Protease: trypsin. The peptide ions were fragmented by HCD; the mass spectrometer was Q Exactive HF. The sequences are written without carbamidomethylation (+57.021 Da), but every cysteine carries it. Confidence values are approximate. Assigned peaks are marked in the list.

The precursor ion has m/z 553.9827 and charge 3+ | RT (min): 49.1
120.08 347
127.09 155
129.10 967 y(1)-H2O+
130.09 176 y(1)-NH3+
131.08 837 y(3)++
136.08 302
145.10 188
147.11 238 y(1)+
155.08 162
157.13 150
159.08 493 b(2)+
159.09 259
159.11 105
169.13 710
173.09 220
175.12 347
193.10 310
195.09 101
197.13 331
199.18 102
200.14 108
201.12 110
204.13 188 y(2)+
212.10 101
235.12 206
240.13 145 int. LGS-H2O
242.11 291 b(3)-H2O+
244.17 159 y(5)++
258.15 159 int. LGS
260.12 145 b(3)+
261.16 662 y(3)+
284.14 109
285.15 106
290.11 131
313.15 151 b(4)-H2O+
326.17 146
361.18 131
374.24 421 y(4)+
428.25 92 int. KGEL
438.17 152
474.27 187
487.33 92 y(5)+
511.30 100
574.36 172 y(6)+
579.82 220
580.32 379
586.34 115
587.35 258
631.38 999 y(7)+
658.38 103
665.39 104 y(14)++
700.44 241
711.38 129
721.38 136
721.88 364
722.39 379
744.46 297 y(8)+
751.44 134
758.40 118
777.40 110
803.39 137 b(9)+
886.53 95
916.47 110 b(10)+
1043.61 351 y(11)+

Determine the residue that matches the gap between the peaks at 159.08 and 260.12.
The spacing comes out at 101.04. That corresponds to threonine (T), residue mass 101.05.

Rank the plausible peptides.
1) SATASAKGELLGSLLGGK (confidence 99%)

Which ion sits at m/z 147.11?
m/z 147.11 is due to y(1)+, that is, the last residue (K), charge 1+.

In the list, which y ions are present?
y1, y2, y3, y4, y5, y6, y7, y8, y11 and y14.

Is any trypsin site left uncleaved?
The count is 1, after K7.